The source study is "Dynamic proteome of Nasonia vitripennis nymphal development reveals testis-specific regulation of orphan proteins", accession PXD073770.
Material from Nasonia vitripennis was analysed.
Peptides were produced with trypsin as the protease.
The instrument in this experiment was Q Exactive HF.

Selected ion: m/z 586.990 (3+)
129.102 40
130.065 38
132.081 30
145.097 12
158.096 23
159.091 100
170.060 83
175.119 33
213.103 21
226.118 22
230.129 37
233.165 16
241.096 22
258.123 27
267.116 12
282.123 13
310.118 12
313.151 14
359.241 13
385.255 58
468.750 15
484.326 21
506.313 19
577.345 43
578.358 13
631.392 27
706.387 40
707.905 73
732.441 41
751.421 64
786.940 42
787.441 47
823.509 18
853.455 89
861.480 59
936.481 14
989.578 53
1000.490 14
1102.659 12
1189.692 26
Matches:
1) WASPQSIKETFVPLR 99%
Calculated mass: 1757.9465 Da; Share of listed intensity explained: 56%; Bonds covered: 12 of 14; Source protein: Multifunctional fusion protein (A0A7M7LJ07); Position in protein: 545-559; Species: Nasonia vitripennis; Observed mass: 1757.948 Da; Order not shown by the fragments: P4-Q5, P13-L14
Peak labels: 159.091 = W immonium; 175.119 = y1; 226.118 = int PQ; 230.129 = a2; 258.123 = b2; 313.151 = int SPQ; 385.255 = y3; 484.326 = y4; 631.392 = y5; 707.905 = y12(2+); 732.441 = y6; 751.421 = y13(2+); 786.940 = y14(2+); 787.441 = y14(2+) M+1; 861.480 = y7; 989.578 = y8; 1102.659 = y9; 1189.692 = y10
Further peaks fit a co-eluting peptide: ATM[+15.9949]FEAFLAR (2+), giving 359.241 = y3; 577.345 = y5; 706.387 = y6; 853.455 = y7; 1000.490 = y8